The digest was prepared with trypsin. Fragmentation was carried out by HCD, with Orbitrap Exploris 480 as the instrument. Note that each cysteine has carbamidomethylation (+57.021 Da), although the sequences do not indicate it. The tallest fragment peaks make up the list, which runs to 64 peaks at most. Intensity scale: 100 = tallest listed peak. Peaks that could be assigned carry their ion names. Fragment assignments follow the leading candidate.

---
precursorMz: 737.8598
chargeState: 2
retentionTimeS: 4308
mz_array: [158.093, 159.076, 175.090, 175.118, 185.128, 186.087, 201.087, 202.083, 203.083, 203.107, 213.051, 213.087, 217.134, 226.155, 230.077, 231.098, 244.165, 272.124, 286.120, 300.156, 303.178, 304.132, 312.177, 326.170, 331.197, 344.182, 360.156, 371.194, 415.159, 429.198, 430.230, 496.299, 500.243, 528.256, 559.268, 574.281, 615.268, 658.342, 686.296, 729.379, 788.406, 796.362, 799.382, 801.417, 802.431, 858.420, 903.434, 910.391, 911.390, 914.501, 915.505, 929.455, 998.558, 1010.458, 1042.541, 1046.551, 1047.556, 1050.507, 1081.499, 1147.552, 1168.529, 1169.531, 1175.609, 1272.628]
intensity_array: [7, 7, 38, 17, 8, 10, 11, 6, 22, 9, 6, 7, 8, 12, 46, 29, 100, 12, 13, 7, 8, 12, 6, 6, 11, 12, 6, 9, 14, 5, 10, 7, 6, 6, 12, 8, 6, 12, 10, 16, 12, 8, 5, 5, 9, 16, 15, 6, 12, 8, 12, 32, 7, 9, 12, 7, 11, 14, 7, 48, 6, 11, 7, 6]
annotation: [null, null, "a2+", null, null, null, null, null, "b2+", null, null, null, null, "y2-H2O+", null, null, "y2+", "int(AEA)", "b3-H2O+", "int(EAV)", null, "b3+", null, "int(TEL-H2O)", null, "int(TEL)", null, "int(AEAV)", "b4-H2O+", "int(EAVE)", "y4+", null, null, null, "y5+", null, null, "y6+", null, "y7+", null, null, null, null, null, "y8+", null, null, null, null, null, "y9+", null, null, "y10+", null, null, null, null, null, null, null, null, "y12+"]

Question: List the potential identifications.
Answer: {"AMTELAEAVEADPK": "confident, 99%"}

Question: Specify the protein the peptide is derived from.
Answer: Poly(3-hydroxybutyrate) polymerase (phaC1, Q1LNN7), residues 233 to 246.

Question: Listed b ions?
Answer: b2 and b3.